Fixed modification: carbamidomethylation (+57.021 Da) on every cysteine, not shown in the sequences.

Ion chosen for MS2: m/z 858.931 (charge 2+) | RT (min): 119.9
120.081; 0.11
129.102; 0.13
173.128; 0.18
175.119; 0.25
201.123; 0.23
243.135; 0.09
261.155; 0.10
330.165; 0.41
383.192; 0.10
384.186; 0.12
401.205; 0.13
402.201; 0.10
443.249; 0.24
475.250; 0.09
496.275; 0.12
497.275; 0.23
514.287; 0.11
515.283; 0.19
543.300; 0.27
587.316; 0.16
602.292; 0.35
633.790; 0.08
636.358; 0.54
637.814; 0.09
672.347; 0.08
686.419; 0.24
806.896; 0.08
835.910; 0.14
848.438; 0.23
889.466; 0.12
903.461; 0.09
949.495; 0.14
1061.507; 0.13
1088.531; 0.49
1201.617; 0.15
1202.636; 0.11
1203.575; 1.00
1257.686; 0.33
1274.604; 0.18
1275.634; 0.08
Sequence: SIELAPEEPDPHLNR - 0.99
Mods: none
Monoisotopic mass: 1715.8479 Da
Cleavages seen: 7 of 14
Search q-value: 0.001
Observed mass: 1715.847 Da
Fragment annotation: y1 at 175.119, y5 at 636.358, y7 at 848.438, y10 at 1203.575, y10^2 at 602.292, y11 at 1274.604, y11^2 at 637.814, b2 at 201.123, b3 at 330.165, b4 at 443.249, b5 at 514.287, y14-NH3^2 at 806.896, b5-H2O at 496.275, a2 at 173.128, internal-IE at 243.135

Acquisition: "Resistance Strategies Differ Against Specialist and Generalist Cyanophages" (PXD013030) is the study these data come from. Conditions of this sample: organism: Synechococcus; treatment: cyanophage infection. The enzyme used for digestion was trypsin. Spectra were acquired by HCD fragmentation; the instrument was Q Exactive.